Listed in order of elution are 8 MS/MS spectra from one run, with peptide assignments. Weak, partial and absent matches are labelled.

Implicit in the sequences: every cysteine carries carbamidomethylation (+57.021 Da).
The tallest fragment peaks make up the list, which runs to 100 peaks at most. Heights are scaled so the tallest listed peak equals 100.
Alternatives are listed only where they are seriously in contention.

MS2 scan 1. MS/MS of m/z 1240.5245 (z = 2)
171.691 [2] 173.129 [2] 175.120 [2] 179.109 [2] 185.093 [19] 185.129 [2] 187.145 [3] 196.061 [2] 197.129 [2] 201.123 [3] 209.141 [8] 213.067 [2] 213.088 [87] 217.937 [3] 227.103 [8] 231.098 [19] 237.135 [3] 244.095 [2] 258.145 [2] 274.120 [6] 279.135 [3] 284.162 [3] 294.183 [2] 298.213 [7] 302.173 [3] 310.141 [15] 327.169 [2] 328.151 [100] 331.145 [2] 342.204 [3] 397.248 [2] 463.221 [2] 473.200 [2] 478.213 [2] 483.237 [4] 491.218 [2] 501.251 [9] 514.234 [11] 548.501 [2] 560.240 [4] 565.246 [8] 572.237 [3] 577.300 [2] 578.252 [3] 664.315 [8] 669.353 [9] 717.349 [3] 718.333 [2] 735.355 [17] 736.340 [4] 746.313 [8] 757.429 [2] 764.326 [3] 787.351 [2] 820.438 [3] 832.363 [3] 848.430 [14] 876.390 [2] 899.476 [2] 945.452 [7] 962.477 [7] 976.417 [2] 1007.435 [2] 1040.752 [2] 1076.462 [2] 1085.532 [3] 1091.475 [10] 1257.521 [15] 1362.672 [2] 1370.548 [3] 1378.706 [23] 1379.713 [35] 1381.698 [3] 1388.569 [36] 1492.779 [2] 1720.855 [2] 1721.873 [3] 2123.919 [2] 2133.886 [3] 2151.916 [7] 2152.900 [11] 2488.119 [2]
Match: HVYTPDYMSYMPETYSWPN[Deamidated]P with an M+1 precursor (prob. 75%)
Ion assignments:
209.141	a2
213.088	y2-H2O
231.098	y2
237.135	b2
310.141	y3-H2O
328.151	y3
483.237	b4-H2O
491.218	internal PETY
501.251	b4
514.234	y4
746.313	y6-H2O
764.326	y6
876.390	b7
976.417	y8-H2O
1007.435	b8
1076.462	b17++
1091.475	y9
1257.521	b10
1370.548	b11-H2O
1388.569	b11
2133.886	b17-H2O
2151.916	b17

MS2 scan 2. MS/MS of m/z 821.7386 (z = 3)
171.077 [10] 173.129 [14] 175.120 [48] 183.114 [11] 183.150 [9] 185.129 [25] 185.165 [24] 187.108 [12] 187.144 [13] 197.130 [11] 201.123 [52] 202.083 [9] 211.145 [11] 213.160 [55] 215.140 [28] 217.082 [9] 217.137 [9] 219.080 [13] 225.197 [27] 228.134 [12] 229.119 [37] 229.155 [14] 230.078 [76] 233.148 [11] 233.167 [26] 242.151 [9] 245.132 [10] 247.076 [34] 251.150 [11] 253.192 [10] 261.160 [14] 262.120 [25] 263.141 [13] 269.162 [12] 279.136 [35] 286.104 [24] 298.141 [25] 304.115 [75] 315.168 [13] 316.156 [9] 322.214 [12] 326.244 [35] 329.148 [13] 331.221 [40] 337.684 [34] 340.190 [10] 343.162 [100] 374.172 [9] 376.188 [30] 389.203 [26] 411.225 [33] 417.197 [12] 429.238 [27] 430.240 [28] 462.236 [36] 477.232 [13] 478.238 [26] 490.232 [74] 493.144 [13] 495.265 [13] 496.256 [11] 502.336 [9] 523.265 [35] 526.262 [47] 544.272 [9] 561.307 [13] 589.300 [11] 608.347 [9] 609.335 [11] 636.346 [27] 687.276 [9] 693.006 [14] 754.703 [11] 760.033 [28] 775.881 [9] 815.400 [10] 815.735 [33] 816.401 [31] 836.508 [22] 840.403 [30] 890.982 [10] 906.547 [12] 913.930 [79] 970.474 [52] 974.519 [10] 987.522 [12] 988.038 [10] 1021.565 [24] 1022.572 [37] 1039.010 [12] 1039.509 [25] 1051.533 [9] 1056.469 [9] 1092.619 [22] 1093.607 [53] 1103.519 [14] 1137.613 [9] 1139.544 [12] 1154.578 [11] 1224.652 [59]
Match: ALSNHLFEELAADVYDEVDRR with an M+1 precursor (prob. 99%)
Modifications: none
Residues whose order the peaks leave open: A1-L2, S3-N4, E9-L10, A11-D13, V14-D16, E17-D19
Ion assignments:
175.120	y1
185.129	b2
315.168	internal LSN
331.221	y2
337.684	y5++
495.265	a5
523.265	b5
526.262	y8++
636.346	b6
760.033	y19+++
775.881	y13++
815.400	precursor-H2O+++
815.735	precursor-NH3+++
840.403	y14++
913.930	y15++
970.474	y16++
1039.010	y17++
1039.509	y17++ M+1
1051.533	y8
1139.544	y19++
1154.578	b10

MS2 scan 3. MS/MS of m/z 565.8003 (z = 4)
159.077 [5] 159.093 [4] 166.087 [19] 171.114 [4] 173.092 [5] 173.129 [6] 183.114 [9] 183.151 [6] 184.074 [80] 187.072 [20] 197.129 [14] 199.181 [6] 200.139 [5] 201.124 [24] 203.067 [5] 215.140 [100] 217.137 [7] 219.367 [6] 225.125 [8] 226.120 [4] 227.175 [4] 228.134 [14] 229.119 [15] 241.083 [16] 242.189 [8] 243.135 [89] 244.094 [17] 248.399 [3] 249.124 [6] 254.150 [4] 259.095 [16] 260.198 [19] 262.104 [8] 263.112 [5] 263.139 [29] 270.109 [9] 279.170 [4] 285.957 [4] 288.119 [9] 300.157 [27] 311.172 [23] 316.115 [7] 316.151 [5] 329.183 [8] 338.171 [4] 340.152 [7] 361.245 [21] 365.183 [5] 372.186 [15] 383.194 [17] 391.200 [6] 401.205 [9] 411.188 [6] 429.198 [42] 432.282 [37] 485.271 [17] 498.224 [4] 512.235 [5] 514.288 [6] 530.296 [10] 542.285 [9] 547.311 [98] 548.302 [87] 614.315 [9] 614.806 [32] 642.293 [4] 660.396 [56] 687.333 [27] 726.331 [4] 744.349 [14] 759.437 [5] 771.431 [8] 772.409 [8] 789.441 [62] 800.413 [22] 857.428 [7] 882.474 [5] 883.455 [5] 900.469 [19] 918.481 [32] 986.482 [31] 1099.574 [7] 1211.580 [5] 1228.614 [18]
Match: LEGEISDLKQDIEELDATLK with an M+1 precursor (prob. 99%)
Modifications: none
Residues whose order the peaks leave open: L1-E2, S6-D7, K9-D11, L19-K20
Ion assignments:
159.077	internal EG-CO
173.092	internal AT
173.129	internal IS-CO
183.114	internal IS-H2O
187.072	internal EG
201.124	internal IS
203.067	internal SD
215.140	a2
225.125	b2-H2O
229.119	internal DL
241.083	internal EE-H2O
242.189	y2-H2O
243.135	b2
244.094	internal QD
259.095	internal EE
260.198	y2
270.109	internal DAT-H2O
288.119	internal DAT
300.157	b3
316.115	internal EGE
316.151	internal ISD
361.245	y3
401.205	a4
411.188	b4-H2O
429.198	b4
432.282	y4
485.271	internal DLKQ
514.288	a5
542.285	b5
547.311	y5
614.806	b11++
660.396	y6
726.331	b7-H2O
744.349	b7
771.431	y7-H2O
772.409	y7-NH3
789.441	y7
857.428	b8
900.469	y8-H2O
918.481	y8
1211.580	b11-NH3
1228.614	b11

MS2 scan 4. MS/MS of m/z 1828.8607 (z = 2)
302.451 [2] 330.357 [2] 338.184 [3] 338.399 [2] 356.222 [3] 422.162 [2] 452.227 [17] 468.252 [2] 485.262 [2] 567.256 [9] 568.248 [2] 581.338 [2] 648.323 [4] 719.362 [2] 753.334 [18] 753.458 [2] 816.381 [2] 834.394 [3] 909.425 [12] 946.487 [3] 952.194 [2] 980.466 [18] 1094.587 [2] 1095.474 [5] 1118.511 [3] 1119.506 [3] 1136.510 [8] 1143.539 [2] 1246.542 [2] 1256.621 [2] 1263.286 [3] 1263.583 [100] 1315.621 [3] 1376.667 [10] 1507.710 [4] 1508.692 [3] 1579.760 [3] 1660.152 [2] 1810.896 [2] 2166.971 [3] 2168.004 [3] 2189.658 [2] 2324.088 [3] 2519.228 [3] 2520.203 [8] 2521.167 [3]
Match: LLEEYADSNTPVGVDLSSGEAMIPADAGVWDNYR with an M+2 precursor (prob. 99%)
Modifications: none
Residues whose order the peaks leave open: L1-E3, S8-T10, P11-V14, D15-A21, P24-A25, G28-V29, Y33-R34
Ion assignments:
338.184	y2
356.222	b3
452.227	y3
485.262	b4
567.256	y4
648.323	b5
719.362	b6
753.334	y5
816.381	b7-H2O
834.394	b7
909.425	y7
980.466	y8
1095.474	y9
1118.511	b10-H2O
1119.506	b10-NH3
1136.510	b10
1246.542	y11-NH3
1263.583	y11
1315.621	b12-NH3
1376.667	y12
1507.710	y13
2166.971	y20
2519.228	y24

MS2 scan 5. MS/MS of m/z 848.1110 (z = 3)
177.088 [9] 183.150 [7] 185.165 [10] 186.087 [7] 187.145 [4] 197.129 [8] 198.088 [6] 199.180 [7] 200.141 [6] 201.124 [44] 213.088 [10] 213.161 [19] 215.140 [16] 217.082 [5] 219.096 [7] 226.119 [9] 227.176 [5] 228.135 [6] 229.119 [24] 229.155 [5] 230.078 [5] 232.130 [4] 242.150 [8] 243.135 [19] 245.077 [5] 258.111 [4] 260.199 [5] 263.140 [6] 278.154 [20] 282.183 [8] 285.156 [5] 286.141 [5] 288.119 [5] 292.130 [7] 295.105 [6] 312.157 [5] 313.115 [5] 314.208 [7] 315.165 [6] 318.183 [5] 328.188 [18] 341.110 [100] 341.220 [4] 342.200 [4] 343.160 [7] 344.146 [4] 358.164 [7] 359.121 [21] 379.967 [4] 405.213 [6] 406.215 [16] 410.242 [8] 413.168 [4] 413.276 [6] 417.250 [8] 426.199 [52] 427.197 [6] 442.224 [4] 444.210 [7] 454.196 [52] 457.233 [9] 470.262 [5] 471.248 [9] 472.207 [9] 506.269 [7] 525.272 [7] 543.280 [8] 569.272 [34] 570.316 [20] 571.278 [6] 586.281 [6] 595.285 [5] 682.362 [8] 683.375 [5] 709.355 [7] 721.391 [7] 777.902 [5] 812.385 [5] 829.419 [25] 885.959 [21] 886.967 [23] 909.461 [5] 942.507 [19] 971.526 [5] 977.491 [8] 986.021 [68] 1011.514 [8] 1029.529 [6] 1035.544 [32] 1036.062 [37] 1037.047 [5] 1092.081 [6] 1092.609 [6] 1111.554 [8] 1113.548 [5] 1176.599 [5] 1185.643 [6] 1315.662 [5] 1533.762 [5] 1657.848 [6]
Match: EGGDLVSILSQQEKDFLIYQMK with an M+1 precursor (prob. 99%)
Modifications: none
Residues whose order the peaks leave open: E1-D4, S7-I8, S10-E13, K14-D15, F16-L17, M21-K22
Ion assignments:
230.078	internal GGD
278.154	y2
286.141	internal GDL
314.208	internal SIL
328.188	internal DLV
341.110	b4-H2O
343.160	internal GGDL
359.121	b4
405.213	internal IYQ
406.215	y3
413.276	internal LVSI
444.210	a5
454.196	b5-H2O
472.207	b5
543.280	a6
569.272	y4
571.278	b6
682.362	y5
829.419	y13++
885.959	y14++
942.507	y7
977.491	y16-NH3++
986.021	y16++
1035.544	y17++
1092.081	y18++
1185.643	y9
1657.848	y13

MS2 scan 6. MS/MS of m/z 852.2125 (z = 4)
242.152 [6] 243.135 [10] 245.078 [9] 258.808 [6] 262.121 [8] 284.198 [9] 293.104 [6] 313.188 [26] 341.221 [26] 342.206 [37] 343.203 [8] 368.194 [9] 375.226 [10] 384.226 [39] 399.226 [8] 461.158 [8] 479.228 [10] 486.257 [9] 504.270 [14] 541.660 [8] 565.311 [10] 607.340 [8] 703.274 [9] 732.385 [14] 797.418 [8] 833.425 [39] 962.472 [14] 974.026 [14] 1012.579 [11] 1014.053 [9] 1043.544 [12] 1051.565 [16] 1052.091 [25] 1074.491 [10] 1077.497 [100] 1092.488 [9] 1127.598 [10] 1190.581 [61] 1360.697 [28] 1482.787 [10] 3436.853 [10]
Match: LDLIKDLEADKVASTLYGVGILDETDLEDIK with an M+1 precursor (prob. 90%)
Modifications: none
Residues whose order the peaks leave open: L1-L3, I4-V19, D26-L27, D29-K31
Ion assignments:
243.135	internal LE
245.078	internal DE
284.198	internal GIL
342.206	b3
375.226	y3
399.226	internal GILD
486.257	y4-H2O
504.270	y4
732.385	y6
833.425	y7
962.472	y8
1014.053	b19-H2O++
1051.565	b20++
1077.497	y9
1190.581	y10
1360.697	y12

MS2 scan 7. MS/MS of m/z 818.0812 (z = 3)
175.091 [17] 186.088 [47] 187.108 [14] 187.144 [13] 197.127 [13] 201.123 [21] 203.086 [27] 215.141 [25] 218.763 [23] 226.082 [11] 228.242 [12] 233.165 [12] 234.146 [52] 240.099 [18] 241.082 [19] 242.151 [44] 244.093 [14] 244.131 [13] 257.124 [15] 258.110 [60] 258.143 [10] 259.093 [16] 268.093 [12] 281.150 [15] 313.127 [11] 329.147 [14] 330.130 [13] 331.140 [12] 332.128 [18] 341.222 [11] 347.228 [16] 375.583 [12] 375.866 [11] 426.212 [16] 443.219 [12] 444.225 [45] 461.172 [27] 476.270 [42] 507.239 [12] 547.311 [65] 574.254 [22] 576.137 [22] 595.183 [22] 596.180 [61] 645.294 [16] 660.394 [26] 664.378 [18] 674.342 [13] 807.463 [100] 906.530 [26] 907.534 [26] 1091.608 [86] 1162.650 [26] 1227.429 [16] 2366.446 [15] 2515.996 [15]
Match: MAEEINETLQEAGQVFIAELSK with an M+2 precursor (prob. 70%) or MAEEIN[Deamidated]ETLQEAGQVFIAELSK with an M+1 precursor (prob. 20%) or MAEEINETLQ[Deamidated]EAGQVFIAELSK with an M+1 precursor (prob. 10%)
Ion assignments, taking the likeliest candidate:
175.091	a2
186.088	internal GQ
187.144	internal TL-CO
197.127	internal TL-H2O
201.123	internal LS
203.086	b2
215.141	internal TL
226.082	internal NE-H2O
234.146	y2
240.099	internal QE-H2O
241.082	internal EE-H2O
242.151	internal LQ
244.093	internal NE
257.124	internal AGQ
258.110	internal QE
259.093	internal EE
329.147	internal QEA
330.130	internal AEE
332.128	b3
347.228	y3
461.172	b4
476.270	y4
547.311	y5
574.254	b5
660.394	y6
807.463	y7
906.530	y8
907.534	y8 M+1
1091.608	y10
1162.650	y11

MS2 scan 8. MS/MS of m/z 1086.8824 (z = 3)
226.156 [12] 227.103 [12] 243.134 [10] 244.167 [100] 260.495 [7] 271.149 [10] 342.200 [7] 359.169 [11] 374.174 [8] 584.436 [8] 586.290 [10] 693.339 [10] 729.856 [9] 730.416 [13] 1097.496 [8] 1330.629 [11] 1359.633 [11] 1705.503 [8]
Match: GMPPLQGDETAYVVIEILDANDNAPEFIPK with an M+2 precursor (prob. 60%)
Ion assignments:
226.156	y2-H2O
227.103	internal PE
243.134	internal IE
244.167	y2
374.174	internal PEF
730.416	y6
1097.496	b11
1330.629	y12
1359.633	b13

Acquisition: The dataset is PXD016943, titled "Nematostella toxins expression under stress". The sample originates from Nematostella vectensis. The study asks how abiotic stress affects venom (toxin) production in the sea anemone Nematostella vectensis from populations along a latitudinal cline. For proteomics, female polyps from a Massachusetts and a North Carolina population were exposed to a combined stress (heat, salinity, UV) or kept at control conditions, and their proteomes were compared by label-free quantification, with control and stress samples run in pairs and technical triplicates. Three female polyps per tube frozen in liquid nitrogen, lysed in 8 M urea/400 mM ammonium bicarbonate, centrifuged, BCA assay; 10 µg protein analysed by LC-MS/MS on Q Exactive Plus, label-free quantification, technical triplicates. Recorded for this sample: material: whole polyps (3 females pooled); strain: North Carolina population; treatment: control (20 °C, normal conditions). Enzyme: trypsin. MS/MS fragmentation: HCD.